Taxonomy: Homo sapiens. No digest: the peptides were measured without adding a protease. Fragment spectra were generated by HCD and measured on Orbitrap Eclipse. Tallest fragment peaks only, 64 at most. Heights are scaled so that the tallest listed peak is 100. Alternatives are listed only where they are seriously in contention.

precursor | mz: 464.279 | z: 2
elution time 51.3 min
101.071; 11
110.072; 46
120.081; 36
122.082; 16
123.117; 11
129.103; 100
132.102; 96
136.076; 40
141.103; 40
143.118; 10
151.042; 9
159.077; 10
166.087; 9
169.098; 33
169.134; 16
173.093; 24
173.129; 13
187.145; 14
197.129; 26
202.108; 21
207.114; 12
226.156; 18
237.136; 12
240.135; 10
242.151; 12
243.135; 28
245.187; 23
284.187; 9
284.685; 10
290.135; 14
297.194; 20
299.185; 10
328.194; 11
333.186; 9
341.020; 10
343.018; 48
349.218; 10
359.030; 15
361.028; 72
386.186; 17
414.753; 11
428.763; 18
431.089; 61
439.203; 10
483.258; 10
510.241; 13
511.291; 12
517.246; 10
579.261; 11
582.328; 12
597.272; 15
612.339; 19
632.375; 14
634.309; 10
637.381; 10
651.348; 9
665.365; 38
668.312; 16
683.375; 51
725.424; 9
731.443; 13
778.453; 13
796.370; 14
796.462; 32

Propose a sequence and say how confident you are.
APAKDVTLL
P(correct): 0.99

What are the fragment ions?
ion	m/z
y1	132.102
a2	141.103
b2	169.098
b3	240.135
y2	245.187
internal-PAK	297.194
b7-H2O^2	333.186
y8^2	428.763
b5	483.258
internal-PAKDV	511.291
b6	582.328
internal-PAKDVT	612.339
b7-H2O	665.365
b7	683.375
b8-H2O	778.453
b8	796.462

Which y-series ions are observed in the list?
y1, y2 and y8.

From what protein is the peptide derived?
Microtubule-associated protein 4 (MAP4, P27816), residues 343 to 351.